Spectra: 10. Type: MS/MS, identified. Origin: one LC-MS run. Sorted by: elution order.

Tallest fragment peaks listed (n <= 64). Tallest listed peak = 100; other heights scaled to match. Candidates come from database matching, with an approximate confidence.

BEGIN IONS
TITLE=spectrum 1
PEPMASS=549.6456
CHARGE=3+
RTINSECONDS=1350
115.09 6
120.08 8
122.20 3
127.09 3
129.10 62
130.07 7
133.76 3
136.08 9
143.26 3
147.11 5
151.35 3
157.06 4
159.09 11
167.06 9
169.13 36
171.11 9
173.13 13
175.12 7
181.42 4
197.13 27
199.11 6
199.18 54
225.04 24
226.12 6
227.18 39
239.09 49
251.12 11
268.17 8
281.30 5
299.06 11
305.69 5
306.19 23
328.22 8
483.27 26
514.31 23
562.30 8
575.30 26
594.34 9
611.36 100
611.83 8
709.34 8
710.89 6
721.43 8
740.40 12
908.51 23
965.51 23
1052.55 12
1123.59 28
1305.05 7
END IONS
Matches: {"LLTPVASGPAEPPRNK": "high"}
Monoisotopic mass: 1645.9152 Da; Intensity explained: 70%; Backbone bonds with an ion: 11 of 15; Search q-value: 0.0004
Peak annotations:
- y5+, 611.36
- y1-H2O+, 129.10
- a2+, 199.18
- b2+, 227.18
- internal PV-CO, 169.13
- y11+, 1123.59
- internal PV, 197.13
- y9++, 483.27
- y8+, 908.51
- y5++, 306.19
- y4+, 514.31
- y9+, 965.51
- y10+, 1052.55
- y6+, 740.40
- internal VA, 171.11
- y5-NH3+, 594.34
- y11++, 562.30
- b3+, 328.22
- internal PVA, 268.17
- b8-H2O+, 721.43
- y12++, 611.83
- y14++, 710.89
- internal GPA, 226.12
- internal TP, 199.11
- y1+, 147.11

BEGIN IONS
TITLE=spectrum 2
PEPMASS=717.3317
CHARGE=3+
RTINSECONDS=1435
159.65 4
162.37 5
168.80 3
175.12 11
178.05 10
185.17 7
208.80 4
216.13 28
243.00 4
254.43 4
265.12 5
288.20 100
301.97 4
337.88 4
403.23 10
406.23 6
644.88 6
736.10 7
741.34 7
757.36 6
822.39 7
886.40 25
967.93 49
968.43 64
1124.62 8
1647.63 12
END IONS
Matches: {"SKYEEMQTSATRYGDDLR": "fairly high"}
Monoisotopic mass: 2148.9746 Da; Intensity explained: 73%; Backbone bonds with an ion: 6 of 17; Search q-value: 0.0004
Peak annotations:
- y2+, 288.20
- y16++ iso1, 968.43
- y16++, 967.93
- b2+, 216.13
- y15++, 886.40
- y1+, 175.12
- y3+, 403.23
- y13++, 757.36

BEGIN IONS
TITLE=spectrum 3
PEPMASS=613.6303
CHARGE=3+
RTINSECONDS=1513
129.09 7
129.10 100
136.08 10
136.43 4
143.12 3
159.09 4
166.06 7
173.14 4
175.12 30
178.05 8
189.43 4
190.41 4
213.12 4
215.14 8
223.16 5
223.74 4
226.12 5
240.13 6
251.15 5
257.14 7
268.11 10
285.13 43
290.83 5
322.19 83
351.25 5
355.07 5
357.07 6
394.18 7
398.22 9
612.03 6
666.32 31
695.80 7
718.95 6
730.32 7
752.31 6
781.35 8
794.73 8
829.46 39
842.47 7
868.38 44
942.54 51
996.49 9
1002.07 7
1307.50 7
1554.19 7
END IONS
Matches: {"KELEDDIKSDTGADFR": "fairly high"}
Monoisotopic mass: 1837.8694 Da; Intensity explained: 34%; Backbone bonds with an ion: 7 of 15; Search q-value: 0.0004
Peak annotations:
- y2+, 322.19
- y8+, 868.38
- y6+, 666.32
- y1+, 175.12
- y9+, 996.49
- y7+, 781.35
- b6+, 730.32
- b2-H2O+, 240.13

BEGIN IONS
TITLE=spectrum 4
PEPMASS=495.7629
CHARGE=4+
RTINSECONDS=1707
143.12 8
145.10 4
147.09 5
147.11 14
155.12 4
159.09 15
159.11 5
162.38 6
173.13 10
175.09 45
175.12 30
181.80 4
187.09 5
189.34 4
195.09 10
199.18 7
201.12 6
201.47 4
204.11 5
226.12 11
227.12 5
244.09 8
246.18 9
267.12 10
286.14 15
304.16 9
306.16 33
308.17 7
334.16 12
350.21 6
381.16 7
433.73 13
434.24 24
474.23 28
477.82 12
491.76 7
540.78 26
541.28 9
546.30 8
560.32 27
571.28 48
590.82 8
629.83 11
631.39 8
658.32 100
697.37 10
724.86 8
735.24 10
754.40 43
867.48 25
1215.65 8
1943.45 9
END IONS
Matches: {"LSNKANEDQLLGHWQVK": "fairly high"}
Monoisotopic mass: 1979.0225 Da; Intensity explained: 32%; Backbone bonds with an ion: 7 of 16; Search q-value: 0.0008
Peak annotations:
- y6+, 754.40
- b6-NH3++, 306.16
- y4+, 560.32
- y7+, 867.48
- y7++, 434.24
- immonium W, 159.09
- y1+, 147.11
- y5+, 697.37
- a2+, 173.13
- y2+, 246.18
- y12-H2O++, 724.86
- y9-NH3++, 546.30
- internal LGH, 308.17
- internal GHW, 381.16
- b2+, 201.12

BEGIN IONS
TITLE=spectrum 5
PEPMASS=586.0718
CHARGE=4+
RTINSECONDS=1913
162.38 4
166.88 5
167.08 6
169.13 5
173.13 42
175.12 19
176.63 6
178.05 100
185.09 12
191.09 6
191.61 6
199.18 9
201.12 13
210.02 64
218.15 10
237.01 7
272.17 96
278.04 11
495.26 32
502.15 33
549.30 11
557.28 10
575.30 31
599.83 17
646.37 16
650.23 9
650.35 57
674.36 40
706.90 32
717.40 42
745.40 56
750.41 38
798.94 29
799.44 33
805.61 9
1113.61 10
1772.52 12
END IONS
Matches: {"SRPFSVAPSLTTTTALGPREPR": "fairly high"}
Monoisotopic mass: 2340.2550 Da; Intensity explained: 64%; Backbone bonds with an ion: 10 of 21; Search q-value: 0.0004
Peak annotations:
- y2+, 272.17
- y12++, 650.35
- b7+, 745.40
- a7+, 717.40
- internal SL-CO, 173.13
- b6+, 674.36
- y14++, 750.41
- y15++ iso1, 799.44
- y13++, 706.90
- b5+, 575.30
- y15++, 798.94
- y1+, 175.12
- y11++, 599.83
- a6+, 646.37
- internal SL, 201.12
- internal PS, 185.09
- y10++, 549.30
- b5-H2O+, 557.28
- internal PS-H2O, 167.08

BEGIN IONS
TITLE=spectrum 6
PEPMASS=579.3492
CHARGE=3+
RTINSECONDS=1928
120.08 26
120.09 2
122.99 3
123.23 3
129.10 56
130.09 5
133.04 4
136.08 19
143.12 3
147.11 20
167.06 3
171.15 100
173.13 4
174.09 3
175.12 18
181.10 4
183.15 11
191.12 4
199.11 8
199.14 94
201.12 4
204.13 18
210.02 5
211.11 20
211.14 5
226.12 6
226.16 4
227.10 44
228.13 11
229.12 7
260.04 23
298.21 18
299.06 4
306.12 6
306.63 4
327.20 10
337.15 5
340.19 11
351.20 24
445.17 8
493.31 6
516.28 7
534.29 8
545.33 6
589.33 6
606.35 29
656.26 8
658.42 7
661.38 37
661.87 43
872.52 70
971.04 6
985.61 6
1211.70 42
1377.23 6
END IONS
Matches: {"VVVVQPELPIKANTTK": "fairly high"}
Monoisotopic mass: 1735.0244 Da; Intensity explained: 71%; Backbone bonds with an ion: 7 of 15; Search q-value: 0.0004
Peak annotations:
- a2+, 171.15
- b2+, 199.14
- y8+, 872.52
- y1-H2O+, 129.10
- internal PE, 227.10
- y12-NH3++, 661.87
- y11+, 1211.70
- y12-H2O++, 661.38
- y11++, 606.35
- y1+, 147.11
- b3+, 298.21
- internal LP-CO, 183.15
- internal VQ, 228.13
- internal PEL, 340.19
- internal VVQ, 327.20
- internal PE-CO, 199.11
- y5+, 534.29
- y5-H2O+, 516.28
- y9+, 985.61
- y9++, 493.31
- internal QP, 226.12
- y1-NH3+, 130.09
- internal LP, 211.14

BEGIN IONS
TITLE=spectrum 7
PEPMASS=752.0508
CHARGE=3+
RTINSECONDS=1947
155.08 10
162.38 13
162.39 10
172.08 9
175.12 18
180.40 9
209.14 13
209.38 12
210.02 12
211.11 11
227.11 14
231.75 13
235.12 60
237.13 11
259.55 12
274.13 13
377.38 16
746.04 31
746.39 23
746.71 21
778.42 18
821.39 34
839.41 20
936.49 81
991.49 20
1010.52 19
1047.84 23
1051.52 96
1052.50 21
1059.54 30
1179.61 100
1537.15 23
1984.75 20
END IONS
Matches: {"HPGSFDVVHVKDSAGNIFATR": "fairly high"}
Monoisotopic mass: 2253.1291 Da; Intensity explained: 60%; Backbone bonds with an ion: 7 of 20; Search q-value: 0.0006
Peak annotations:
- y11+, 1179.61
- y10+, 1051.52
- y9+, 936.49
- b2+, 235.12
- b8-H2O+, 821.39
- prec-H2O+++, 746.04
- b8+, 839.41
- y19++, 1010.52
- y1+, 175.12
- y7+, 778.42
- b3-H2O+, 274.13
- internal PG, 155.08

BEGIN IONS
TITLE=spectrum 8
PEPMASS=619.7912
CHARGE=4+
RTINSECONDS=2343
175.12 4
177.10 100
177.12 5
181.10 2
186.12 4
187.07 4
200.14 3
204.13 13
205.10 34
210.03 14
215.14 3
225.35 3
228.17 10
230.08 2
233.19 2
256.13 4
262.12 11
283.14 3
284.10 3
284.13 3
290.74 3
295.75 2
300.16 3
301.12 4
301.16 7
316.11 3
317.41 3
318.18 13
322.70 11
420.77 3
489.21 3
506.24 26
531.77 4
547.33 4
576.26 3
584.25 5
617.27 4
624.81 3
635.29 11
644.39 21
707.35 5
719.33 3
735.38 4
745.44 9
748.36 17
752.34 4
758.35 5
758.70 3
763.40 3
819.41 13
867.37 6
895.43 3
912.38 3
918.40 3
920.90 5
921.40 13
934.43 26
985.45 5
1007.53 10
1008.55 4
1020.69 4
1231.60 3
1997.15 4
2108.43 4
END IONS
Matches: {"GFGFVKYDNAEDAKDALEGMNGK": "high"}
Monoisotopic mass: 2475.1376 Da; Intensity explained: 62%; Backbone bonds with an ion: 12 of 22; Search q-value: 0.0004
Peak annotations:
- a2+, 177.10
- b2+, 205.10
- y9+, 934.43
- y5+, 506.24
- y7+, 748.36
- y8+, 819.41
- y3+, 318.18
- y2+, 204.13
- y6+, 635.29
- b3+, 262.12
- internal VK, 228.17
- y3-NH3+, 301.16
- y17++, 920.90
- b21+++, 758.35
- y6-H2O+, 617.27
- internal DA, 187.07
- y10++, 531.77
- y2-H2O+, 186.12
- y5-NH3+, 489.21
- y17-NH3++, 912.38
- internal DAL, 300.16
- internal AK, 200.14
- y12++, 624.81
- internal DN, 230.08

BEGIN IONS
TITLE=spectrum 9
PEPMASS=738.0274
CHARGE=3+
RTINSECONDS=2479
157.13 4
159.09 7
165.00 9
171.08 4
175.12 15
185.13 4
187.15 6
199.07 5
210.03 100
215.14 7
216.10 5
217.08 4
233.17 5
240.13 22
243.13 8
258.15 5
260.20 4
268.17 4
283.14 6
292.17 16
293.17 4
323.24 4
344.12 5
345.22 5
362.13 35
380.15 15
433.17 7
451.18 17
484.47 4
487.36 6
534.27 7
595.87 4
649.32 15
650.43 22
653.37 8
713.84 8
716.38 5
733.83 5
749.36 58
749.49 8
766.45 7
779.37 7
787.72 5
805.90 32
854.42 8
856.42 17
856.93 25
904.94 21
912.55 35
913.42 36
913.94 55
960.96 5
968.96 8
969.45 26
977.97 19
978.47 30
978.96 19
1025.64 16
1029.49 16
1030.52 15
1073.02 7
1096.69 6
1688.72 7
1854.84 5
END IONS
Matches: {"GSLENTLAETEGRYSMQLGR": "high"}
Monoisotopic mass: 2211.0590 Da; Intensity explained: 35%; Backbone bonds with an ion: 10 of 19; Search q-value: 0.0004
Peak annotations:
- y13++, 749.36
- y14++, 805.90
- y17++ iso1, 978.47
- y17-NH3++, 969.45
- y15++ iso1, 856.93
- b3-H2O+, 240.13
- y16-NH3++, 904.94
- y17++, 977.97
- y15++, 856.42
- y11++, 649.32
- y1+, 175.12
- y12++, 713.84
- y7+, 854.42
- y17-H2O++, 968.96
- y9++, 534.27
- b3+, 258.15
- y3+, 345.22

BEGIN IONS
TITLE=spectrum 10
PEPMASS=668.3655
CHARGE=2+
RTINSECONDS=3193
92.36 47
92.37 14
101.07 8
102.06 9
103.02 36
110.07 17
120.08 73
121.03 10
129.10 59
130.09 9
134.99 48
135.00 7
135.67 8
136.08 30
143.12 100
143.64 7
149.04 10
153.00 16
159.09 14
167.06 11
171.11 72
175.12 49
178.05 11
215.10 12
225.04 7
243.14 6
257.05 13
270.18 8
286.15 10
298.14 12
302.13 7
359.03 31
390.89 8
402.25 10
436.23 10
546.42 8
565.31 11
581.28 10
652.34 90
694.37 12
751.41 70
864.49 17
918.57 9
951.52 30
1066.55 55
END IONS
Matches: {"GLVDSLVSYVQR": "high"}
Monoisotopic mass: 1334.7194 Da; Intensity explained: 52%; Backbone bonds with an ion: 9 of 11; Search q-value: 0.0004
Peak annotations:
- a2+, 143.12
- y5+, 652.34
- b2+, 171.11
- y6+, 751.41
- y9+, 1066.55
- y1+, 175.12
- immonium Y, 136.08
- y8+, 951.52
- y7+, 864.49
- internal VD, 215.10
- y4+, 565.31
- y2-NH3+, 286.15
- y3+, 402.25
- b3+, 270.18
- immonium Q, 101.07
- internal VDS, 302.13

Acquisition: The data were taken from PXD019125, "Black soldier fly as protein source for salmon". The sample is from Salmo salar. The study tested how diets with graded levels of black soldier fly larvae meal or paste, replacing part of the protein of a fishmeal and plant protein control diet, affect gut health, immune response and the skin mucus proteome of pre-smolt Atlantic salmon. Seven diets (two controls, three larvae meal levels, two larvae paste levels) were fed to triplicate tanks for seven weeks, and skin mucus from three fish per diet was analysed by label-free proteomics. Conditions of this sample: material: skin mucus; time: 7 weeks of feeding. Digested with trypsin. Precursors were fragmented using HCD; instrument: Q Exactive.